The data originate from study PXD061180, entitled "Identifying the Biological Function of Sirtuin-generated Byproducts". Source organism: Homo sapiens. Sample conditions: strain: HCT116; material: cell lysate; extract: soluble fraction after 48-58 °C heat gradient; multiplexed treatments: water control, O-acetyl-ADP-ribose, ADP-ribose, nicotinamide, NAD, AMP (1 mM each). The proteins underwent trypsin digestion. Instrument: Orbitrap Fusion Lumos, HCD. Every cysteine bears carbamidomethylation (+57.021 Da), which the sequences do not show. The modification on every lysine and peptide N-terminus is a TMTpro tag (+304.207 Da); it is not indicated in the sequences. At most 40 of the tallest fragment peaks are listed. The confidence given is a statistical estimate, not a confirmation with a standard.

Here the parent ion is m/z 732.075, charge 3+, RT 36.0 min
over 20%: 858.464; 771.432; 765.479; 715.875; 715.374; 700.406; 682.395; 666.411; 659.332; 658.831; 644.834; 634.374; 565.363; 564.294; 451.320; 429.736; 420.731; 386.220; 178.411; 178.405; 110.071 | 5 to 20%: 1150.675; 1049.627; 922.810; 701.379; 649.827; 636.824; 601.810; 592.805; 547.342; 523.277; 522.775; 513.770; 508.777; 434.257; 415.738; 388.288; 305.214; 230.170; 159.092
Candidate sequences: {"EISHSWTGNLVTNK": "secure"}
PTMs: only the fixed ones
Theoretical neutral mass: 2193.2039 Da
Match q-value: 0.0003
Protein match: Leukotriene A-4 hydrolase (LTA4H, P09960)
Precursor neutral mass: 2193.203 Da
Cleavage: one end was not made by the enzyme
Matched peaks: Imm-H at 110.071, Imm-W at 159.092, whole tag at 305.214, b4++ at 386.220, b5-H2O++ at 420.731, b5++ at 429.736, b1+ at 434.257, y1+ at 451.320, b6-H2O++ at 513.770, b6++ at 522.775, b6++ 13C at 523.277, b2+ at 547.342, b7-H2O++ at 564.294, y2+ at 565.363, b8-H2O++ at 592.805, b8++ at 601.810, b3+ at 634.374, b9-H2O++ at 649.827, b9++ at 658.831, b9++ 13C at 659.332, y3+ at 666.411, b10++ at 715.374, b10++ 13C at 715.875, y4+ at 765.479, b4+ at 771.432, b5+ at 858.464, y7+ at 1049.627, y8+ at 1150.675